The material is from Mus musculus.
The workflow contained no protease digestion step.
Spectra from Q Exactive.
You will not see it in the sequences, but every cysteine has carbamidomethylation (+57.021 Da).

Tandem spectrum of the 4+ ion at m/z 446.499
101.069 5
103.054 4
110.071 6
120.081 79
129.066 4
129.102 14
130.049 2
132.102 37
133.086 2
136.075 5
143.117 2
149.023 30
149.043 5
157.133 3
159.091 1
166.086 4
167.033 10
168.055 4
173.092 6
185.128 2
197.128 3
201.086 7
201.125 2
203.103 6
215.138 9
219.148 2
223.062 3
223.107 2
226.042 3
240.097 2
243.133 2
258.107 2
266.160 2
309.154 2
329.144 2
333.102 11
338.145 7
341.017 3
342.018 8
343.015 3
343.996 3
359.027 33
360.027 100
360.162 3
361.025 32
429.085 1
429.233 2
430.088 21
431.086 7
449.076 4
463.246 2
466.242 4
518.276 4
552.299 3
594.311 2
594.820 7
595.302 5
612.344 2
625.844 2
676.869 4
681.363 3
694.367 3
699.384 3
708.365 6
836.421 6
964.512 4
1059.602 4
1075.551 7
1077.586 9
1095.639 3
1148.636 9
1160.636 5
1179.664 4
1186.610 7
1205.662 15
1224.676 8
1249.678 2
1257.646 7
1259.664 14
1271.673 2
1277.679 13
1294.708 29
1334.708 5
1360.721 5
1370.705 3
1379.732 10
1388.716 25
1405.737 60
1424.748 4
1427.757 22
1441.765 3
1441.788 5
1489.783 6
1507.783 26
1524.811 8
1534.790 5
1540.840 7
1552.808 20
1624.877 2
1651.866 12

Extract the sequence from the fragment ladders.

For the precursor at m/z 446.499 in charge state 4+, the neutral mass is 1781.967 Da.

We read the b series from the N-terminus, starting from a proton (1.007):
b2 201.086: +200.079 = a gap that fits A + E (order open)
b3 338.145: +137.059 = H
b4 466.242: +128.097 = K
b6 708.365: +242.123 = a gap that fits E + L/I, or K + N (order open)
b7 836.421: +128.056 = Q
b8 964.512: +128.091 = K
b10 1148.636: +184.124 = a gap that fits A + L/I (order open)
b11 1277.679: +129.043 = E
b12 1405.737: +128.058 = Q
b13 1552.808: +147.071 = F
b14 1651.866: +99.058 = V
How far from the last b ion to MH+ minus water? 113.10 = L/I

These singly charged ions give only part of the sequence: [200.079]HK[242.123]QK[184.124]EQFVL. I and L are not distinguished.

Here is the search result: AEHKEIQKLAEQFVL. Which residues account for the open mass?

200.079 = AE (calculated 200.080)
242.123 = EI (calculated 242.127)
184.124 = LA (calculated 184.121)
Calculated mass 1781.968 Da; observed 1781.967 Da.

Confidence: confident
Interpreted peaks: F immonium (120.08) | b12 (1405.74) | y1 (132.10) | b12-NH3 (1388.72) | b13 (1552.81) | b11-H2O (1259.66) | b11 (1277.68) | b14 (1651.87) | b10 (1148.64) | a13 (1524.81) | b2 (201.09) | b3 (338.15) | b7 (836.42) | H immonium (110.07) | b6 (708.37) | a2 (173.09) | b13-H2O (1534.79) | Q immonium (101.07) | b8 (964.51) | b13³⁺ (518.28) | b4 (466.24) | b12-H2O²⁺ (694.37) | AEQ internal (329.14) | a11 (1249.68)